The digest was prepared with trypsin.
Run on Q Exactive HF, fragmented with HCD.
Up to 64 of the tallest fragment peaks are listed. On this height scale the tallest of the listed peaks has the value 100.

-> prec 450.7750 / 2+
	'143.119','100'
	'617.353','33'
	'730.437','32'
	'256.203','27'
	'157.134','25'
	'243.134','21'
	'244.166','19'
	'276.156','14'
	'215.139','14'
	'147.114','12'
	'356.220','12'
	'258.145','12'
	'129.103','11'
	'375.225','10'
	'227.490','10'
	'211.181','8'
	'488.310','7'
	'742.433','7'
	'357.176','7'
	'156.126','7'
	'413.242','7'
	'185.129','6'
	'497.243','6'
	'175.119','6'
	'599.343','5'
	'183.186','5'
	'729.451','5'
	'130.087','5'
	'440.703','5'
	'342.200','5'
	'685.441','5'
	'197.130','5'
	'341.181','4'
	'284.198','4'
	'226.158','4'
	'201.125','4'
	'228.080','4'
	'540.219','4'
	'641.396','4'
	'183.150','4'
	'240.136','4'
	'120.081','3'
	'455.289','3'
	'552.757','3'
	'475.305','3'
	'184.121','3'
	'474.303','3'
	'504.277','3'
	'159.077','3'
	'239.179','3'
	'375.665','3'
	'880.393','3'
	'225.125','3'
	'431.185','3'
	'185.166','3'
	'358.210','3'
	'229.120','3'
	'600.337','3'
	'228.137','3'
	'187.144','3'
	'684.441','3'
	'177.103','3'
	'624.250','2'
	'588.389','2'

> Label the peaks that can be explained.
147.114 = y1, 276.156 = y2, 375.225 = y3, 488.310 = y4, 617.353 = y5, 730.437 = y6, 284.198 = b2, 413.242 = b3, 129.103 = y1-H2O, 130.087 = y1-NH3, 258.145 = y2-H2O, 599.343 = y5-H2O, 143.119 = a1, 256.203 = a2, 201.125 = int. VE-CO, 215.139 = int. LE-CO, 225.125 = int. LE-H2O, 229.120 = int. VE, 243.134 = int. LE, 356.220 = int. LEL, 455.289 = int. LELV

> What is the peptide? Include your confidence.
{"(cam)-ILELVEK": "85%"}